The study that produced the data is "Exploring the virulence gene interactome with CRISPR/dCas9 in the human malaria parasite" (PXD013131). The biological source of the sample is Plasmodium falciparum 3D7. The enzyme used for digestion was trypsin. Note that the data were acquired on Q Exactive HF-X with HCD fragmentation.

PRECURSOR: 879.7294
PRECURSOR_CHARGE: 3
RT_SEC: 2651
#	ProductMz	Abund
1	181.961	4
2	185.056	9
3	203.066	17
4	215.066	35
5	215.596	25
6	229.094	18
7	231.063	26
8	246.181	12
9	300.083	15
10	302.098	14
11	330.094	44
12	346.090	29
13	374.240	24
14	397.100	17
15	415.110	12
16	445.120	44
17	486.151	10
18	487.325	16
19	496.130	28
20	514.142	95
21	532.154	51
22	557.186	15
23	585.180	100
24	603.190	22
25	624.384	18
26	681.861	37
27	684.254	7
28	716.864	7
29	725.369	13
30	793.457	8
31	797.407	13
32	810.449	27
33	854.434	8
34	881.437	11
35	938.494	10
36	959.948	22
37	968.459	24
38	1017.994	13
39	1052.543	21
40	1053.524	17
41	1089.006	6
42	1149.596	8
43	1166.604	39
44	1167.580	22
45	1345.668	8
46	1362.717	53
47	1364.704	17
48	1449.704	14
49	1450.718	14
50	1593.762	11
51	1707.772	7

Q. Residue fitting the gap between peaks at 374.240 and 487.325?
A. The gap comes to 113.085. The residue that fits is leucine or isoleucine (L/I), residue mass 113.084.

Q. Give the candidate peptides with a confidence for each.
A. [Acetyl]-GDDDSAVNNNGSSPVNNQGEHIQVK [99%]

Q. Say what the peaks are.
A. 585.18 is b6-H2O; 514.14 is b5-H2O; 1362.72 is y12; 532.15 is b5; 330.09 is b3; 445.12 is b4; 1166.60 is y10; 681.86 is y12++; 215.07 is b2; 346.09 is DDD internal; 810.45 is y7; 231.06 is DD internal; 968.46 is y18++; 374.24 is y3; 603.19 is b6; 959.95 is y18-NH3++; 1052.54 is y9; 229.09 is NN internal; 624.38 is y5; 203.07 is DS internal; 1053.52 is y20++; 487.33 is y4; 302.10 is a3; 725.37 is y13++; 1017.99 is y19++; 797.41 is y15++; 246.18 is y2; 185.06 is DS-H2O internal; 854.43 is y16++; 684.25 is b7-H2O; 716.86 is y13-NH3++